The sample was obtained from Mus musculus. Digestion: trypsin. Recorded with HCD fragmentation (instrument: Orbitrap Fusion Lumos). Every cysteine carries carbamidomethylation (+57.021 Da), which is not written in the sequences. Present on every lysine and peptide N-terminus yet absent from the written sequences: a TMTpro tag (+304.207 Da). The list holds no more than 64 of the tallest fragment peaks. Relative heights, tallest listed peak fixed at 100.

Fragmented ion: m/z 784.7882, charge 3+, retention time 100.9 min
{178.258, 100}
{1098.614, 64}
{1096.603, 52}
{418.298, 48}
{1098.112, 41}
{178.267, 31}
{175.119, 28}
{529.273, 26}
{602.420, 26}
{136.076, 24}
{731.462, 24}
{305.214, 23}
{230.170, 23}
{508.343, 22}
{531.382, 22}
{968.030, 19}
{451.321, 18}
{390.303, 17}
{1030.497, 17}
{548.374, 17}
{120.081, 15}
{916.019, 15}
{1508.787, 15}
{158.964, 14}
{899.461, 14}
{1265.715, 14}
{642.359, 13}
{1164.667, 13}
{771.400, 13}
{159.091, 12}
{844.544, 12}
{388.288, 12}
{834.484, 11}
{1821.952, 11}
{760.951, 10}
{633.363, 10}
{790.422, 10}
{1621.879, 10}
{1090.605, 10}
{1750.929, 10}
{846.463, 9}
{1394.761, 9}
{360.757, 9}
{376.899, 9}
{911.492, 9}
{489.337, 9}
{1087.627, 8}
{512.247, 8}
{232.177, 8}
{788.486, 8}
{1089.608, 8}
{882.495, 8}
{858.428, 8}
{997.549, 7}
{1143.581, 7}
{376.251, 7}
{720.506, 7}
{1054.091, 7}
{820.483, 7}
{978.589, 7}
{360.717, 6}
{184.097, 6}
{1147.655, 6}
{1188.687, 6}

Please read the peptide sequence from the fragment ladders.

For precursor m/z 784.7882 and charge 3+: neutral mass 2351.343 Da.

The y ladder begins at 19.018 (water plus a proton) and is read from the C-terminus:
y1 175.119: +156.101 = R
y3 720.506: +545.387 = a gap (could be K(+304.21) + L/I, in either order)
y5 978.589: +258.083 = tentatively E + E
y6 1164.667: +186.078 = W
y7 1265.715: +101.048 = T
y8 1394.761: +129.046 = E
y9 1508.787: +114.026 = N
y10 1621.879: +113.092 = L/I
y11 1750.929: +129.050 = E
y12 1821.952: +71.023 = A
From the last y ion up to MH+: 530.40 = a gap that this step does not resolve

From a start of one proton (1.007), the b ions read from the N-terminal end:
b1 418.298: +417.291 = L/I with the terminal +304.21
b2 531.382: +113.084 = L/I
b3 602.420: +71.038 = A
b4 731.462: +129.042 = E
b5 844.544: +113.082 = L/I
b7 1087.627: +243.083 = a gap (could be D + Q, or E + N, or G + W, in either order)
b8 1188.687: +101.060 = T

Reading, N- to C-terminus: LLAELNETW{258.083}{545.387}R (unresolved stretches are given as masses). Leu and Ile weigh the same, so both are written L.

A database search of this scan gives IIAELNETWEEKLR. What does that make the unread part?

- EE: calculated 258.085, observed 258.083
- K(+304.21)L: calculated 545.386, observed 545.387
Total: 2351.335 Da calculated, 2351.343 Da from the precursor.

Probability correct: 99%
Peak annotations: 418.298 [b1]; 175.119 [y1]; 602.420 [b3]; 731.462 [b4]; 305.214 [tag ion]; 531.382 [b2]; 968.030 [y13^2]; 390.303 [a1]; 1508.787 [y9]; 1265.715 [y7]; 1164.667 [y6]; 159.091 [Imm-W]; 844.544 [b5]; 1821.952 [y12]; 633.363 [y7^2]; 1621.879 [y10]; 1750.929 [y11]; 1394.761 [y8]; 360.757 [y3^2]; 911.492 [y12^2]; 1087.627 [b7]; 1089.608 [b13^2]; 720.506 [y3]; 978.589 [y5]; 1147.655 [y6-17]; 1188.687 [b8]